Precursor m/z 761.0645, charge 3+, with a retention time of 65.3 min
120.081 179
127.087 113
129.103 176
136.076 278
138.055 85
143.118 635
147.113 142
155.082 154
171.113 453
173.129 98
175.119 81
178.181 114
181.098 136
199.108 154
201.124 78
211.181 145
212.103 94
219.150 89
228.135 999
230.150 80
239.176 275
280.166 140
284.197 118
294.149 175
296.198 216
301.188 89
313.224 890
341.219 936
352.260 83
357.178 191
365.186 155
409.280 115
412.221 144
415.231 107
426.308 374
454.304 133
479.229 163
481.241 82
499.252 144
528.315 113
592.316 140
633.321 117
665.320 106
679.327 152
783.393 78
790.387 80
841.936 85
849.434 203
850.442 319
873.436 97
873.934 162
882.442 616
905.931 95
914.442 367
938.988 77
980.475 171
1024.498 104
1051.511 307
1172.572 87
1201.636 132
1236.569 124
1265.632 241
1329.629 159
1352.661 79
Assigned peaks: y1 at 147.113, y2 at 294.149, y3 at 365.186, y4 at 479.229, y5 at 592.316, y12 at 1329.629, y12^2+ at 665.320, y17^2+ at 914.442, b2 at 171.113, b3 at 228.135, b4 at 341.219, b5 at 454.304, y1-H2O at 129.103, y2-CH4SO at 230.150, y3-CH4SO at 301.188, y4-CH4SO at 415.231, y5-CH4SO at 528.315, y12-CH4SO at 1265.632, y12-CH4SO^2+ at 633.321, y13-CH4SO at 1352.661, y17-CH4SO^2+ at 882.442, y17-NH3^2+ at 905.931, a2 at 143.118, a4 at 313.224, a5 at 426.308, internal IGL at 284.197, internal PTVN at 412.221, internal PTVNS at 499.252
Candidate: GIGLIPTVNSPGHM[+15.9949]DAILNAM[+15.9949]K
How sure: 90%
Other candidates: nothing close
PTMs: oxidation on M14 and oxidation on M21
Molecular formula: C98H165N27O31S2
Calculated mass: 2280.1606 Da
Precursor error: +4.8 ppm
Matched intensity: 61%
Bond coverage: 10 of 21
Residues the ladder does not order: G1-I2, P6-S10, P11-I17

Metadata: Proteolysis: trypsin. Instrument used: Orbitrap Fusion Lumos. Fragmentation used: HCD.